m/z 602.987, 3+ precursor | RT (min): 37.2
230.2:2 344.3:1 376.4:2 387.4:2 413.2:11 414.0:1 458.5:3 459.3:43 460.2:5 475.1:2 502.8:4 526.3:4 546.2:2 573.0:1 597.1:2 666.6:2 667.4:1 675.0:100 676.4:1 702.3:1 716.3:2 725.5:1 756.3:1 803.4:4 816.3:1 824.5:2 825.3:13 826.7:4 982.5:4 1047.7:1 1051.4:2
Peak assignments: no assignments
Likeliest peptide: unassigned

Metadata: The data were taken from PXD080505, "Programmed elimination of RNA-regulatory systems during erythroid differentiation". Species listed for the study: Homo sapiens and Mus musculus. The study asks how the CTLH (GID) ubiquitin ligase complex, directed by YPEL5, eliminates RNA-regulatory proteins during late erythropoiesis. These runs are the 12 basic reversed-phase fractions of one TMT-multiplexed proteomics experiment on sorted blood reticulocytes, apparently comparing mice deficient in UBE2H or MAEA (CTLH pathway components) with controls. Sample details: material: sorted blood reticulocytes; method: TMT multiplexed, SPS-MS3 with FAIMS; fraction: BPRP fraction 10. enzyme=trypsin. Fragmentation | CID. Expect fragment mass errors of up to 0.5 m/z.